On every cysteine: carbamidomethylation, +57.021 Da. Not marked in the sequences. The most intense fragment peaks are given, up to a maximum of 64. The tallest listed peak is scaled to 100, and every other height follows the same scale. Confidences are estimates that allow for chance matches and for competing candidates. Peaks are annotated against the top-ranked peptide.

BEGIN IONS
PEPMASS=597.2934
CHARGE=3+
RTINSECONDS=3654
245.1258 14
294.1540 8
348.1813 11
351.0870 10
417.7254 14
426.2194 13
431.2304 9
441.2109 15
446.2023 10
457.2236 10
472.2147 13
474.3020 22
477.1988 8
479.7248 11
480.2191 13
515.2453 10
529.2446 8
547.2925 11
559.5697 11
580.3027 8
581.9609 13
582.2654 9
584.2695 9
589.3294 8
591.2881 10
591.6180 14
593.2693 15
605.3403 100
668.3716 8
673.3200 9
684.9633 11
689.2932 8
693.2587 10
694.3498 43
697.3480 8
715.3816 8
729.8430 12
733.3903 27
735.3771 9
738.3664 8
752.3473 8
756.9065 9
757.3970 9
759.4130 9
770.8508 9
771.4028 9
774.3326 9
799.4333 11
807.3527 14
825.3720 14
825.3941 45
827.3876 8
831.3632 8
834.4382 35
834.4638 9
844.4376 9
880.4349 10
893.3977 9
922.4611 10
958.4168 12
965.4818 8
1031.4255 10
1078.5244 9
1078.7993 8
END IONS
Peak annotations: 474.3020: y4+ | 605.3403: y5+ +M | 733.3903: y6+ +Q | 834.4382: y7+ +T | 417.7254: y7++ | 965.4818: y8+ +M | 694.3498: b7+ | 825.3941: b8+ +M | 529.2446: b10++ +MT | 593.2693: b11++ +Q | 245.1258: y2-NH3+ | 715.3816: y6-H2O+ | 1078.5244: y9-H2O+ | 547.2925: b6-H2O+ | 584.2695: b11-H2O++ | 591.2881: precursor-H2O+++ | 591.6180: precursor-NH3+++ | 294.1540: int(HGV) | 431.2304: int(MVLS)
Interpretation: TIHGVGEMMTQMVLSR
Estimated confidence: 90%
Mods: none; Molecular formula: C74H128N22O23S3; Theoretical neutral mass: 1788.8685 Da; Share of listed intensity explained: 48%; Bonds covered: 6 of 15; Precursor neutral mass: 1788.858 Da

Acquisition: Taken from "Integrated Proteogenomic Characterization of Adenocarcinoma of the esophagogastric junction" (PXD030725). Derived from Homo sapiens. Sample conditions: material: esophagogastric junction tissue. The digestion used trypsin. Instrument used: autoflex.